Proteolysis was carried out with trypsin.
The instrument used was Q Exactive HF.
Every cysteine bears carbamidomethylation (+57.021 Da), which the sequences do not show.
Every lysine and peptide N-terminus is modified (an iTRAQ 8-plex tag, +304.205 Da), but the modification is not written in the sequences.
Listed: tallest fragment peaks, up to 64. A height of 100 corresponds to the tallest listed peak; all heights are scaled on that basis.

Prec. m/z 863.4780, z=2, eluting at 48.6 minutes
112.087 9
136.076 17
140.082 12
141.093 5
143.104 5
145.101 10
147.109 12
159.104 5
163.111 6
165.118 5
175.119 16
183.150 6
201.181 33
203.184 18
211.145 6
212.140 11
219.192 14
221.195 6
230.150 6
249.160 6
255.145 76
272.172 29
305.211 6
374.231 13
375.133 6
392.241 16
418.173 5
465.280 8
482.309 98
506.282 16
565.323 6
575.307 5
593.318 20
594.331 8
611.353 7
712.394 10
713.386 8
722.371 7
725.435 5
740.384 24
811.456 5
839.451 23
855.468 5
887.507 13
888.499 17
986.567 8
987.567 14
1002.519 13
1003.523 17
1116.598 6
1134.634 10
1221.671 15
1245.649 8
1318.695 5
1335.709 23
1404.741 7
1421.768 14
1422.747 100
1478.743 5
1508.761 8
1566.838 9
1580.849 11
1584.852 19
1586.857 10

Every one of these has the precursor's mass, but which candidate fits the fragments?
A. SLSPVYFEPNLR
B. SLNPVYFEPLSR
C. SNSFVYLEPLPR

C
Matched b and y ions by option: 2 for A, 2 for B and 12 for C.

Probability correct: 0.99
Assignments: y1 175.119 | y2 272.172 | y4 482.309 | y5 611.353 | y7 887.507 | y8 986.567 | b1 392.241 | b2 506.282 | b3 593.318 | b4 740.384 | b5 839.451 | b6 1002.519 | y2-NH3 255.145 | y4-NH3 465.280 | y5-NH3 594.331 | y9-NH3 1116.598 | b3-H2O 575.307 | b4-H2O 722.371 | a3 565.323 | a4 712.394 | a5 811.456 | PL-CO internal 183.150 | PL internal 211.145 | imm. R-NH3 112.087 | imm. Y 136.076 | intact tag 305.211 | b6 M+1 1003.523